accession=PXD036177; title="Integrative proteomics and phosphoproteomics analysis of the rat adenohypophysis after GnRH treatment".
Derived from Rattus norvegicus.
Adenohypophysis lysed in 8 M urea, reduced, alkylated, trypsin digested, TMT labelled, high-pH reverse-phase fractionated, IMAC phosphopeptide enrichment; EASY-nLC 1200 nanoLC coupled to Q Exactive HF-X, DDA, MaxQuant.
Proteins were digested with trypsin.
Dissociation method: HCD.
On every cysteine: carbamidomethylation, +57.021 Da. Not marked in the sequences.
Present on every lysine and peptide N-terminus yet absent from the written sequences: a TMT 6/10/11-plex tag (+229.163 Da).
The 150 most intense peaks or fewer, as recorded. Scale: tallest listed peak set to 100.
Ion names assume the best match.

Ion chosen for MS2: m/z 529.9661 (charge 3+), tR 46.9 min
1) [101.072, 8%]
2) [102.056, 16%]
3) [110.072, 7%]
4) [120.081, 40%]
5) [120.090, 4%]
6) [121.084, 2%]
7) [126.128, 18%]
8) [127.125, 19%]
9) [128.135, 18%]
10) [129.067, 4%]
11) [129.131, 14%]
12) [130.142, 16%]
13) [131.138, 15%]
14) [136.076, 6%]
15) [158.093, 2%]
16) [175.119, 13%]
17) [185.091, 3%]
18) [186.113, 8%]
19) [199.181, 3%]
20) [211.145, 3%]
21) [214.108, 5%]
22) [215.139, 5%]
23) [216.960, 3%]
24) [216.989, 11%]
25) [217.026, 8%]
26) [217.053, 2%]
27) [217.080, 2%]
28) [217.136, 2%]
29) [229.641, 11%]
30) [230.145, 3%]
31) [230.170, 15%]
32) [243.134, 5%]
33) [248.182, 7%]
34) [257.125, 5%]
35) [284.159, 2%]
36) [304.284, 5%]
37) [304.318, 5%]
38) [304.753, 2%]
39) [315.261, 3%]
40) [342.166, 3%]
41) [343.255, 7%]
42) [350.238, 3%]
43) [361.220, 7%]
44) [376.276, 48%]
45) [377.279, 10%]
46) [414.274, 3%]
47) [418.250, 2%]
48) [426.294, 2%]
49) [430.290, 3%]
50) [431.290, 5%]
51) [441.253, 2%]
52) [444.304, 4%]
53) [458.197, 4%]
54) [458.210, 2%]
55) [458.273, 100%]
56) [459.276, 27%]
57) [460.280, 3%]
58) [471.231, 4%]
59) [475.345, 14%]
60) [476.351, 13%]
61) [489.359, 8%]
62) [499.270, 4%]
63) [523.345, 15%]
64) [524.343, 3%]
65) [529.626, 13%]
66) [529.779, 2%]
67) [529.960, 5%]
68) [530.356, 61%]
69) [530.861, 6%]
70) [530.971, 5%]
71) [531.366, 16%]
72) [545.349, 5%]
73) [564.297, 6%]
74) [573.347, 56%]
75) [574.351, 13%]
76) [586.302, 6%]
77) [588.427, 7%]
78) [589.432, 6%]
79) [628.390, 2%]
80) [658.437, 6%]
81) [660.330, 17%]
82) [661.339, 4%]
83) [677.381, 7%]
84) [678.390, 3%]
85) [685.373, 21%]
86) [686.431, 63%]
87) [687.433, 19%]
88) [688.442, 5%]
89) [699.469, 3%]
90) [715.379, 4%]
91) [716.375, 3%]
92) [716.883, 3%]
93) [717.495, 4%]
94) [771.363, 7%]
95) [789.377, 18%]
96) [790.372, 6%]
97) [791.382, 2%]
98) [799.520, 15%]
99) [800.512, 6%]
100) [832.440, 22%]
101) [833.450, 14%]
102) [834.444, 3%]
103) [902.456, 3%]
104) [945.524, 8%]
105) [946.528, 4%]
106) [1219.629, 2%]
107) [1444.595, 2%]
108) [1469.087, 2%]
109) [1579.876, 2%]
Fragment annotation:
102.06	Imm-E
126.13	reporter
127.13	reporter
128.14	reporter
129.13	reporter
130.14	reporter
131.14	reporter
158.09	y1-NH3
175.12	y1
185.09	internal PS
215.14	internal EL-CO
229.64	y4^2
230.15	y4^2 isotope
230.17	intact tag
243.13	internal EL
284.16	internal PSV
315.26	a1
343.26	b1
361.22	y3
426.29	b2-H2O
444.30	b2
458.27	y4
459.28	y4 isotope
460.28	y4 2nd isotope
499.27	y9-H2O^2
545.35	a3
573.35	b3
574.35	b3 isotope
658.44	a4
660.33	y6
661.34	y6 isotope
686.43	b4
687.43	b4 isotope
688.44	b4 2nd isotope
771.36	y7-H2O
789.38	y7
799.52	b5
902.46	y8
Leading candidate: LTELLESDPSVR (0.99)
Mods: only the fixed ones
Error: +2.9 ppm
Backbone bonds with an ion: 9 of 11
Protein's organism: Rattus norvegicus
Precursor neutral mass: 1586.876 Da
Stretches of unproven order: S7-D8, S10-V11